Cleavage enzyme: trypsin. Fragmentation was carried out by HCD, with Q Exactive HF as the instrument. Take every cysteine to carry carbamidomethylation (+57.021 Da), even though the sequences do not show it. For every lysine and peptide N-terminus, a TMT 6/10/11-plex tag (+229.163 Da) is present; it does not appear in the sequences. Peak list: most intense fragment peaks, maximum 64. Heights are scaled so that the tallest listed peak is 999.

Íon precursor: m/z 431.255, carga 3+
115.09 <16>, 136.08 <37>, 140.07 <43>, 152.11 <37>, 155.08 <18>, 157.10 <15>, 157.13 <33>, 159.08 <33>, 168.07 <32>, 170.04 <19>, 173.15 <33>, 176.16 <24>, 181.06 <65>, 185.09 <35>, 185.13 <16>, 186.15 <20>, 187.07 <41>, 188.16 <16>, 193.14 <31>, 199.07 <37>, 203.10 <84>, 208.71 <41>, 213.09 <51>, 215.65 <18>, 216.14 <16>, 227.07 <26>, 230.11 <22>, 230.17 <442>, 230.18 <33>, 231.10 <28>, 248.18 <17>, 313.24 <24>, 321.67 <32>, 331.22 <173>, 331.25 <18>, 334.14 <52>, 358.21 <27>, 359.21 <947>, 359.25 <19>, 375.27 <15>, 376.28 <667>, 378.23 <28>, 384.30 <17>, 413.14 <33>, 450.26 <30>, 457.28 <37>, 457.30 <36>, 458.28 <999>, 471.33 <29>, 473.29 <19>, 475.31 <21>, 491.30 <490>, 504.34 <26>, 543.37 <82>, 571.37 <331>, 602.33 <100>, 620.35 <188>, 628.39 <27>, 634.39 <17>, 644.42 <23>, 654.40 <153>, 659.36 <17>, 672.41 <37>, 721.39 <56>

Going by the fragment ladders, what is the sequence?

The precursor, m/z 431.255 with charge state 3+, has neutral mass 1290.743 Da.

We read the y series from the C-terminus, starting from water plus a proton (19.018):
y1 376.28: +357.26 = K(+229.16)
y2 491.30: +115.02 = D
y3 620.35: +129.05 = E
y4 721.39: +101.04 = T
Final y -> MH+: 570.36 = a gap, not read here

b ions, from the N-terminus, starting at a proton (1.007):
b1 359.21: +358.20 = E with the terminal +229.16
b2 458.28: +99.07 = V
b3 571.37: +113.09 = L/I
b4 672.41: +101.04 = T
Spacing between the final b ion and MH+ minus water: 601.33 = a gap, not read here

For the matched peptide, EVLTEDK, the calculated mass is 1290.744 Da. The ladders do not distinguish L from I.

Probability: 99%
Interpreted peaks:
376.28 → y(1) +K
491.30 → y(2) +D
620.35 → y(3) +E
721.39 → y(4) +T
359.21 → b(1) +E
458.28 → b(2) +V
571.37 → b(3) +L
672.41 → b(4) +T
359.25 → y(1)-NH3
473.29 → y(2)-H2O
602.33 → y(3)-H2O
654.40 → b(4)-H2O
331.22 → a(1)
543.37 → a(3)
644.42 → a(4)
203.10 → internal TE-CO
213.09 → internal TE-H2O
231.10 → internal TE
230.17 → tag ion